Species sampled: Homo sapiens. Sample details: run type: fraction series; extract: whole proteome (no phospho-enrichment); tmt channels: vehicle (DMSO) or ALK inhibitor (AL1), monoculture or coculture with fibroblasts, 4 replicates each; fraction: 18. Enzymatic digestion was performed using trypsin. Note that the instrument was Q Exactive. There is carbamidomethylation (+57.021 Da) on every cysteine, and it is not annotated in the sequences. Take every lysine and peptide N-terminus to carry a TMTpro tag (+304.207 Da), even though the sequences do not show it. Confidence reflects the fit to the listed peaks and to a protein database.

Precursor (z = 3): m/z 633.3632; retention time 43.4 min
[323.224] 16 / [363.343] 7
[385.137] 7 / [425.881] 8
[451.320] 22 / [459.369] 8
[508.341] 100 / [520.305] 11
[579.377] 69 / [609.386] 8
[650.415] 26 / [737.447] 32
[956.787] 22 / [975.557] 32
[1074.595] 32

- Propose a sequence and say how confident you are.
  * RVDATAGWSAAGK (confidence 0.99)

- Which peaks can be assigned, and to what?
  {"508.341": "y2", "579.377": "y3", "737.447": "y5", "975.557": "b7", "650.415": "y4", "451.320": "y1"}

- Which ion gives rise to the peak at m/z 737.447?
  The ion at m/z 737.447 is y5, corresponding to the last 5 residues (SAAGK), charge 1+.

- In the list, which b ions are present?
  b7.

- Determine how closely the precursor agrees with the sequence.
  The error is +0.6 ppm relative to the theoretical m/z of 633.3628.